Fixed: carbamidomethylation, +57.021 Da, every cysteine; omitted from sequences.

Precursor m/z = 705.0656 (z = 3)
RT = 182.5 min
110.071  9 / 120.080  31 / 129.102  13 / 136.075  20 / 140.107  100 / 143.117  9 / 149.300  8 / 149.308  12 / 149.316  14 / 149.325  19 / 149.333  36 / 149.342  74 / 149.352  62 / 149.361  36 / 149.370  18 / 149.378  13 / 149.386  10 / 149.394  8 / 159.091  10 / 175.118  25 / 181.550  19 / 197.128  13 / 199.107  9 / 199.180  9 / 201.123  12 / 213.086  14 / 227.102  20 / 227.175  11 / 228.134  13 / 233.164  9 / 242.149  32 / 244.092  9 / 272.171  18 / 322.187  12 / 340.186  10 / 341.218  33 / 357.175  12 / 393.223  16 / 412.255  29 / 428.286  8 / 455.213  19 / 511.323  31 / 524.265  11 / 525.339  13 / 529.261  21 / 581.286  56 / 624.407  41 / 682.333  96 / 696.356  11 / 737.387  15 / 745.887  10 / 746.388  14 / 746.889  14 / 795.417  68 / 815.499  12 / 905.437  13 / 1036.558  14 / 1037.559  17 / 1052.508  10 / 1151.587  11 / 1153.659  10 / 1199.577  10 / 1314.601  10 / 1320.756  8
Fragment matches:
175.118 → y1
322.187 → y2
393.223 → y3
524.265 → y4
581.286 → y5
682.333 → y6
795.417 → y7
1036.558 → y9
228.134 → b3
412.255 → b4
511.323 → b5
624.407 → b6
143.117 → a2
340.186 → IPE internal
341.218 → VGK[Propionyl] internal
357.175 → ELN internal
120.080 → imm(F)
1037.559 → y9+i
Assignment: AVGK[Propionyl]VIPELNGK[Propionyl]LTGMAFR
Certainty: likely, 80%
Other candidates: AVGK[Propionyl]VLPELNGK[Propionyl]LTGMAFR, unlikely, 10%

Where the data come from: Species in the dataset: Escherichia coli and Homo sapiens. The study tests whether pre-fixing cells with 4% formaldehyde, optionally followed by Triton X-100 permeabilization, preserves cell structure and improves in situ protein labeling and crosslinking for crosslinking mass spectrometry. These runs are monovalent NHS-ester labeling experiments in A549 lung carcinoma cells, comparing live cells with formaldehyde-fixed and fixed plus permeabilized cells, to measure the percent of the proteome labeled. Recorded for this sample: strain: A549; material: cells; treatment: no fixation; dose: 1 mM labeling reagent; time: 30 min labeling; medium: Ham's F-12K with 10% FBS. Protease: trypsin. These are HCD spectra acquired on Orbitrap Eclipse.